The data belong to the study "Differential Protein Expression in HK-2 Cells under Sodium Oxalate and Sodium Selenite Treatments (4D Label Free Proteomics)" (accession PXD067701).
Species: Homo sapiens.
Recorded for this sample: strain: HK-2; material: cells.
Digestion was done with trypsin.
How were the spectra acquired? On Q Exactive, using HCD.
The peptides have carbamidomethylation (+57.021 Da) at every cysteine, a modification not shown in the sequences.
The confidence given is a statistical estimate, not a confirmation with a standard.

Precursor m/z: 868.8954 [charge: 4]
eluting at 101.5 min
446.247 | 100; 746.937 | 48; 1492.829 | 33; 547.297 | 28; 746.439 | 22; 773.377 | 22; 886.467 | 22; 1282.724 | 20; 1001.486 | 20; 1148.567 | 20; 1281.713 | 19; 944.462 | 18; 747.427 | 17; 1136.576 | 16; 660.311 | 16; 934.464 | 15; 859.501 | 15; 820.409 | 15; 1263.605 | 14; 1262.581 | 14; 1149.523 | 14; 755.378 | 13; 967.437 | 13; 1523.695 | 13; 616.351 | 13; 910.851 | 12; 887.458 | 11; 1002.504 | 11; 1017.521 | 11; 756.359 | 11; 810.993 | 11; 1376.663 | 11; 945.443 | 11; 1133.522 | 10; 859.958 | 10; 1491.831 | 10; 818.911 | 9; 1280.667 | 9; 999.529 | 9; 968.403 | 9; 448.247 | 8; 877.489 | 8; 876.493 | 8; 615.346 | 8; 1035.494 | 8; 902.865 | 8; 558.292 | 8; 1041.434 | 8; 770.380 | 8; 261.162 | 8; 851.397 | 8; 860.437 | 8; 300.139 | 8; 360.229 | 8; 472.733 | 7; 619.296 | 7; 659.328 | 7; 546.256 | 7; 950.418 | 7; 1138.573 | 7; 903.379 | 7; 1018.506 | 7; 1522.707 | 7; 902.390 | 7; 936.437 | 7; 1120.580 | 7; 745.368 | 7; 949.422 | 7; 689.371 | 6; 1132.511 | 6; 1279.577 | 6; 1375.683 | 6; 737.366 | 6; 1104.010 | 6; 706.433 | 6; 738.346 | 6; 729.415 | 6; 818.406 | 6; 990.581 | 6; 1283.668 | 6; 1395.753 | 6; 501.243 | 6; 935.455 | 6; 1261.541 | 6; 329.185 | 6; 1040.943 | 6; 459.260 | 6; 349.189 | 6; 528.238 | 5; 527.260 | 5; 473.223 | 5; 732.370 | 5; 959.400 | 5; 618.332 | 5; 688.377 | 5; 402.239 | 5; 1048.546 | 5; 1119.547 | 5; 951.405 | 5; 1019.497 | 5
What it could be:
1. LFPNSLDQTDM[Oxidation]HGDSEYNIMFGPDICGPGTK (75%)
2. LFPNSLDQTDMHGDSEYNIM[Oxidation]FGPDICGPGTK (10%)
Source protein: Calreticulin (CALR, P27797)
Taxon: Homo sapiens
Measured neutral mass: 3471.552 Da
What each peak is (top candidate): 261.16: b2; 402.24: y4; 459.26: y5; 472.73: y9²⁺; 501.24: y10²⁺; 619.30: y6; 732.37: y7; 770.38: b7-NH3; 902.39: b16²⁺; 944.46: y9; 1001.49: y10; 1040.94: b18²⁺; 1148.57: y11; 1261.54: b11-NH3; 1262.58: y12-NH3; 1279.58: y12; 1523.70: b14-CH4SO